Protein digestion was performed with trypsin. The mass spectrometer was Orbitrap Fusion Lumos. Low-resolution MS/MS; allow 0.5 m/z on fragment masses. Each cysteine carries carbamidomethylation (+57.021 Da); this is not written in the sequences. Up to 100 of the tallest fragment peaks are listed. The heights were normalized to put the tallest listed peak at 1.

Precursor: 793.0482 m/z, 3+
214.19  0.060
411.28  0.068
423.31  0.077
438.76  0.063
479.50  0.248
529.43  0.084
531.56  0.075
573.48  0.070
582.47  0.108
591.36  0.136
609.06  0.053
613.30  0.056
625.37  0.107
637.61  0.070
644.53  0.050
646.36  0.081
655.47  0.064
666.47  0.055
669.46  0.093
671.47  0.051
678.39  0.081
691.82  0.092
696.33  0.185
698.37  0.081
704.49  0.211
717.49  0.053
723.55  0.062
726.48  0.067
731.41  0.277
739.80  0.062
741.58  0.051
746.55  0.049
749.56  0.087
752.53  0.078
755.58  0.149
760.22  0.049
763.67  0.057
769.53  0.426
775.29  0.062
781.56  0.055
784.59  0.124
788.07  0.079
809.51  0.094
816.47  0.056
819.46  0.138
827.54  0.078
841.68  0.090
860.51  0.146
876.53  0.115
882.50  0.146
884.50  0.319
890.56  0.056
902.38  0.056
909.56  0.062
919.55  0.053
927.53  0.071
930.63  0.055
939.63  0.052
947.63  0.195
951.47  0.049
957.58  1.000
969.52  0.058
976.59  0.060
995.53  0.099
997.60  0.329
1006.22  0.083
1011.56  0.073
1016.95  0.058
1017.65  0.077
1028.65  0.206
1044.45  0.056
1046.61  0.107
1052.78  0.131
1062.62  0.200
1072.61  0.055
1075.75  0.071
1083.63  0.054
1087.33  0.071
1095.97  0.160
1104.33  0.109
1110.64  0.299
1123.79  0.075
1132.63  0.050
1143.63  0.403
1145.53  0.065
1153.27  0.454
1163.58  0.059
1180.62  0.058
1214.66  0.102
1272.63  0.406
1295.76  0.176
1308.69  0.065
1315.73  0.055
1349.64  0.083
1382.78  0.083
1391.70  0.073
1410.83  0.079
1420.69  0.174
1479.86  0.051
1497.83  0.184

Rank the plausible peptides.
VHADPAIDGADTADAPESDLAVAR (confidence 0.99)

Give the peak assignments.
- b4, 423.31
- b9++, 438.76
- y9++, 479.50
- y5, 529.43
- b12++, 582.47
- b6, 591.36
- y6, 644.53
- b7, 704.49
- y7, 731.41
- b8, 819.46
- y8, 860.51
- b9, 876.53
- a10, 919.55
- y9-H2O, 939.63
- b10, 947.63
- y9, 957.58
- y10-NH3, 1011.56
- b21++, 1016.95
- y10, 1028.65
- b11-H2O, 1044.45
- b11, 1062.62
- y11, 1143.63
- b12, 1163.58
- y12, 1214.66
- y13, 1315.73
- b14, 1349.64
- b15, 1420.69

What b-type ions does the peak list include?
b4, b6, b7, b8, b9, b10, b11, b12, b14, b15 and b21.

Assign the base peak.
That's y9 at m/z 957.58, in other words the last 9 residues (PESDLAVAR), charge 1+.